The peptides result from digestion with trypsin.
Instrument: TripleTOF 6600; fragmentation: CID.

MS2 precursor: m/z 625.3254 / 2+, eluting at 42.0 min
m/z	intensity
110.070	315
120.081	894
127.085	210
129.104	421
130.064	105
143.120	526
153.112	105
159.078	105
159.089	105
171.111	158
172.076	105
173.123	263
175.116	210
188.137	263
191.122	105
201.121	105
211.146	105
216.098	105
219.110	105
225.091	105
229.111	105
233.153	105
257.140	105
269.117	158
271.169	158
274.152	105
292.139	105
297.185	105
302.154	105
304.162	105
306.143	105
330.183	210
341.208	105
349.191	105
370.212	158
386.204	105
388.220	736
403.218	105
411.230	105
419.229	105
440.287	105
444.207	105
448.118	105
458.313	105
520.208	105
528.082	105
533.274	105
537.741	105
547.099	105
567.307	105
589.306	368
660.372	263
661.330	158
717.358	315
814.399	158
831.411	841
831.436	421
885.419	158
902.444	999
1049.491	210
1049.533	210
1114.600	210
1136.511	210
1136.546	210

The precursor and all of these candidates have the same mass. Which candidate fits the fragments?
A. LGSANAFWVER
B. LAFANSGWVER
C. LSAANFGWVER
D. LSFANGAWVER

Candidate D: LSFANGAWVER.

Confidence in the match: very high, 99%
Fragment annotation: {"120.08": "imm. F", "159.09": "imm. W", "173.12": "a2", "175.12": "y1", "201.12": "b2", "219.11": "int(FA)", "304.16": "y2", "306.14": "int(SFA)", "330.18": "b3-H2O", "386.20": "y3-NH3", "403.22": "y3", "419.23": "b4", "533.27": "b5", "589.31": "y4", "661.33": "b7", "717.36": "y6", "814.40": "y7-NH3", "831.41": "y7", "885.42": "y8-NH3", "902.44": "y8", "1049.53": "y9", "1136.55": "y10"}